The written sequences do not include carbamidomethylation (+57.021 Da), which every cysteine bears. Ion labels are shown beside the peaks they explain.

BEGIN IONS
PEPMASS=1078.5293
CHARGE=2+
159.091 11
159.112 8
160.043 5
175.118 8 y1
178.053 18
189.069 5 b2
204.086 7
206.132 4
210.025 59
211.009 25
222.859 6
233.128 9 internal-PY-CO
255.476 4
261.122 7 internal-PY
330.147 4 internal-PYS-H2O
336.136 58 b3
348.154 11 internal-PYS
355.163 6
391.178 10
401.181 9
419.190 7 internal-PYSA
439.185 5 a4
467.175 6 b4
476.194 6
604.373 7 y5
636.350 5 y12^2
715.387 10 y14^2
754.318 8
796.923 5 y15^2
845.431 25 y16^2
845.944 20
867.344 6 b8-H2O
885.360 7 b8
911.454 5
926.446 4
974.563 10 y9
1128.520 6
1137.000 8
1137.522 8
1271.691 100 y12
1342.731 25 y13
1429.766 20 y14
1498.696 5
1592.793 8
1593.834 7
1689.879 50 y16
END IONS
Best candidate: MGFMPYSAPAEEGAISTLKR (prob. 99%)
Chemical formula: C95H150N24O29S2
Calculated mass: 2155.0442 Da
Error: -0.1 ppm
Intensity explained: 60%
Backbone bonds with an ion: 10 of 19
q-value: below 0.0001
Protein's organism: Arabidopsis thaliana
Measured neutral mass: 2155.044 Da

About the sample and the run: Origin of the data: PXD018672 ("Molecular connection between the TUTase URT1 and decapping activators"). Origin (species): Arabidopsis thaliana. Cleavage enzyme: trypsin.